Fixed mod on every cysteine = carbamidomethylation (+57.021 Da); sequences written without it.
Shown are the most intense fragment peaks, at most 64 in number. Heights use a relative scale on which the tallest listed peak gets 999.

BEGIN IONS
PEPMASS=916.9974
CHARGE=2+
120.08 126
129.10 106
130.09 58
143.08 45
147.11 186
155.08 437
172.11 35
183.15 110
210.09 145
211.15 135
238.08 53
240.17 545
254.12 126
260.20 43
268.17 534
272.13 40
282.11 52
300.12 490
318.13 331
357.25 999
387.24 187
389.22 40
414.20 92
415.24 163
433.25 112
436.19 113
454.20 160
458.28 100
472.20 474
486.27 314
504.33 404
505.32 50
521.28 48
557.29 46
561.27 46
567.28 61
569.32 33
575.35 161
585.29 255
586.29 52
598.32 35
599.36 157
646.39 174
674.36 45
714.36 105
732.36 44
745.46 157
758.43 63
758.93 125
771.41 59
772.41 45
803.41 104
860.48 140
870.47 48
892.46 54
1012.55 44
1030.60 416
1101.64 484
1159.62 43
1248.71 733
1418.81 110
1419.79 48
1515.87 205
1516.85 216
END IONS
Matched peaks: y1 +K (147.11) | y2 +L (260.20) | y3 +P (357.25) | y4 +F (504.33) | y5 +A (575.35) | y6 +A (646.39) | y7 +V (745.46) | y8 +D (860.48) | y10 +IG (1030.60) | y11 +A (1101.64) | y12 +F (1248.71) | y14 +GI (1418.81) | y15 +P (1515.87) | y15^2 (758.43) | b3 +[Formyl]-TST (318.13) | b5 +PG (472.20) | b6 +I (585.29) | b7 +F (732.36) | b8 +A (803.41) | y1-H2O (129.10) | y1-NH3 (130.09) | b3-H2O (300.12) | b5-H2O (454.20) | b6-H2O (567.28) | b7-H2O (714.36) | internal AA (143.08) | internal PG (155.08) | internal PL-CO (183.15) | internal PL (211.15) | internal PGI (268.17) | internal GDV (272.13) | internal GIFA (389.22) | internal PGIF (415.24) | internal PGIFA (486.27) | internal PGIFAI (599.36) | Imm-F (120.08)
Leading candidate: [Formyl]-TSTPGIFAIGDVAAFPLK
Posterior probability: 45%
Other possibilities: TS[Formyl]TPGIFAIGDVAAFPLK (30%); T[Formyl]STPGIFAIGDVAAFPLK (10%); TST[Formyl]PGIFAIGDVAAFPLK (10%)

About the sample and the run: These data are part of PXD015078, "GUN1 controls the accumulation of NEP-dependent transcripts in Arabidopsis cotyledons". The sample derives from Arabidopsis thaliana. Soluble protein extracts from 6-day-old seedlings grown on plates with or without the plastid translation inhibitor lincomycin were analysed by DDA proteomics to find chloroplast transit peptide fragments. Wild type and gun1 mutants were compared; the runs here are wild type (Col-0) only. Sample details: strain: Col-0; genotype: wild type; material: seedlings (cotyledons); treatment: lincomycin; time: 6 days after sowing; extract: soluble protein fraction. enzyme=trypsin. Acquisition instrument: Q Exactive.